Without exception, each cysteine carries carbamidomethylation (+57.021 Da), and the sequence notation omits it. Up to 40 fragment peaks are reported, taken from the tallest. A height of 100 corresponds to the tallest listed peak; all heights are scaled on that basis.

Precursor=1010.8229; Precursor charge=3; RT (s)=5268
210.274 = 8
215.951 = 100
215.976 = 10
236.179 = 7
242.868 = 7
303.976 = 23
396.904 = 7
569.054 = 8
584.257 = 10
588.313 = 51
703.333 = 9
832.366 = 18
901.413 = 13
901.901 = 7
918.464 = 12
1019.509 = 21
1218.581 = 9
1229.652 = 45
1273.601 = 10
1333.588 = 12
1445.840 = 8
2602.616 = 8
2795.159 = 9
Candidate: RLDEYLQTPLPEEIDADSLEDPGASTR (confidence 90%)
Formula: C129H204N34O50 | Monoisotopic mass: 3029.4466 Da | Cleavages seen: 8 of 26 | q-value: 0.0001 | Observed mass: 3029.447 Da | Stretches of unproven order: R1-Q7, P9-L10, P11-I14, A16-L19, P22-R27
Peak annotations: int. PEEID 584.257, y6 588.313, y7 703.333, y8 832.366, y17++ 901.413, b7 918.464, b8 1019.509, y12 1218.581, b10 1229.652, y13 1333.588

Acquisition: The analysed material came from Danio rerio. Sample details: material: photoreceptor outer segments (retina); genotype: bbs1 knockout; time: adult, 5 months; extract: sucrose gradient enriched outer segments. Peptides were generated by digestion with trypsin. Spectra from Q Exactive HF, fragmentation method HCD.